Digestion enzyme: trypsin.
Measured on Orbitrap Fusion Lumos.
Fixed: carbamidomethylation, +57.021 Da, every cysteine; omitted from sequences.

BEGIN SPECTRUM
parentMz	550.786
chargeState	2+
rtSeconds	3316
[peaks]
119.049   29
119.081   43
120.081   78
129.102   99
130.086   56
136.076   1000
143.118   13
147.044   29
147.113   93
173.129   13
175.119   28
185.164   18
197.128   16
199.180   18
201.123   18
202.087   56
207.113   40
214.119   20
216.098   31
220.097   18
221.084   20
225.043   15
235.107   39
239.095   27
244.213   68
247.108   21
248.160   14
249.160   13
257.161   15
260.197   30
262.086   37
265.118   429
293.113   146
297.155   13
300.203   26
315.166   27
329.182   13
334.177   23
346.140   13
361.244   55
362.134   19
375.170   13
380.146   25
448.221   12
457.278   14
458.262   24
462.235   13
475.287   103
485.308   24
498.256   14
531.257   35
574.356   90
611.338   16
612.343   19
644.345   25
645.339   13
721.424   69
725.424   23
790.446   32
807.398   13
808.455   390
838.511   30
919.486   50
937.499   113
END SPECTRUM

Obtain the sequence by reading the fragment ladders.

From precursor m/z 550.786 and charge 2+, the neutral mass comes to 1099.557 Da.

In the y series, reading runs from the C-terminus and begins at water plus a proton (19.018):
y1 147.113: +128.095 = K
y2 260.197: +113.084 = L/I
y3 361.244: +101.047 = T
y4 475.287: +114.043 = N
y5 574.356: +99.069 = V
y6 721.424: +147.068 = F
y7 808.455: +87.031 = S
y8 937.499: +129.044 = E
Between the last y ion and the whole peptide (MH+): 163.07 = Y

b series, N-terminal residue first, counted from a proton (1.007):
b2 293.113: +292.106 = a gap, perhaps E + Y
b3 380.146: +87.033 = S

Match: YESFVNTLK, calculated mass 1099.555 Da. The mass differences alone cannot distinguish L from I.

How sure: confident
Fragment ions: 147.113 is y1; 260.197 is y2; 361.244 is y3; 475.287 is y4; 574.356 is y5; 721.424 is y6; 808.455 is y7; 937.499 is y8; 293.113 is b2; 380.146 is b3; 129.102 is y1-H2O; 130.086 is y1-NH3; 457.278 is y4-H2O; 458.262 is y4-NH3; 790.446 is y7-H2O; 919.486 is y8-H2O; 362.134 is b3-H2O; 265.118 is a2; 207.113 is int SF-CO; 214.119 is int VN; 216.098 is int NT; 235.107 is int SF; 297.155 is int VNT-H2O; 315.166 is int VNT; 329.182 is int NTL; 334.177 is int SFV; 448.221 is int SFVN; 462.235 is int FVNT; 120.081 is Imm-F; 136.076 is Imm-Y